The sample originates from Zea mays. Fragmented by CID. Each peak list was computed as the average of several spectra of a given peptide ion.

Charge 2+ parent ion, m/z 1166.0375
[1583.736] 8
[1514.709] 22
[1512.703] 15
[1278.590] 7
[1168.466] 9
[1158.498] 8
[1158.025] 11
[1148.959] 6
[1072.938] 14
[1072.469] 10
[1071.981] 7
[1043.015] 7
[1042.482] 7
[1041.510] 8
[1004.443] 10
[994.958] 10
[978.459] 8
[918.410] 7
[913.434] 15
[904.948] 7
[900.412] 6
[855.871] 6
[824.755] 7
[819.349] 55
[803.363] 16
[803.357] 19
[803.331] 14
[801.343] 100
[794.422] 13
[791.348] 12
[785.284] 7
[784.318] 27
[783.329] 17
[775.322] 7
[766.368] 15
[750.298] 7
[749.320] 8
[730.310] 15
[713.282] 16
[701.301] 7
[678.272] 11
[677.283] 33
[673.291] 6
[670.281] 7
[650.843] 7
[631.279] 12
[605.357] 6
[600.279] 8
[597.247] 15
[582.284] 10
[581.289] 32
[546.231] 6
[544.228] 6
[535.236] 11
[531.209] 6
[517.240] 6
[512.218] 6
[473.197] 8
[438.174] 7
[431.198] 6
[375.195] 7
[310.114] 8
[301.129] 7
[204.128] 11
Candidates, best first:
- TSTSWNAAPSTWQFGQTFEGK [90%]
Modified residues: none
Molecular formula: C105H147N27O34
Explained intensity: 40%
Backbone bonds with an ion: 7 of 20
Residues the ladder does not order: T1-S2, T3-N6, P9-Q13, G15-Q16, T17-K21
Fragment annotation: 581.29 (y5) | 582.28 (y5 iso1) | 600.28 (PSTWQ internal) | 677.28 (b6) | 730.31 (b7-H2O) | 766.37 (y7) | 801.34 (b8-H2O) | 819.35 (b8) | 913.43 (y8) | 1071.98 (y19(2+)) | 1072.47 (y19(2+) iso1) | 1512.70 (y13) | 1583.74 (y14)